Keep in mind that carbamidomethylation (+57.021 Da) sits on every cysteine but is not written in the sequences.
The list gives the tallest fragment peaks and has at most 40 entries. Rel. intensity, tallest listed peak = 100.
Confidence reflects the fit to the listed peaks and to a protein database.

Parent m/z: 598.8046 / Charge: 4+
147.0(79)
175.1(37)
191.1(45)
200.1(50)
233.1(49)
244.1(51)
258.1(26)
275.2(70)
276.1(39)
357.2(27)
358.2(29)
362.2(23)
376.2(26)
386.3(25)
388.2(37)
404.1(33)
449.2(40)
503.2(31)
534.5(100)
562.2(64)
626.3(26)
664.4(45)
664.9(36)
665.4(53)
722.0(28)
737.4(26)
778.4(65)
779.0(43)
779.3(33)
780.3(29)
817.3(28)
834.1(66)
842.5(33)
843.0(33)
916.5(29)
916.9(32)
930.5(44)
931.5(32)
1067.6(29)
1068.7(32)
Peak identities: 147.0 -> y1, 275.2 -> y2, 404.1 -> y3, 503.2 -> y4, 817.3 -> y7, 930.5 -> y8, 1067.6 -> y9, 534.5 -> y9^2+, 664.4 -> y11^2+, 778.4 -> y13^2+, 842.5 -> y14^2+, 916.5 -> y15^2+, 175.1 -> b2, 449.2 -> b4, 562.2 -> b5, 258.1 -> y2-NH3, 931.5 -> y8 iso1
Proposed peptides:
#1 SSCNLFQDIFLHLDKAVEQK, probability 99%
Modified residues: only the fixed ones | Molecular formula: C106H166N28O33S | Calculated monoisotopic mass: 2391.1893 Da | From protein: Multiple inositol polyphosphate phosphatase 1 (Minpp1, Q9Z2L6) | Neutral mass: 2391.189 Da

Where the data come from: The sample under study is from Mus musculus. The digestion used trypsin. Fragments were measured at unit resolution, so match them within 0.5 m/z.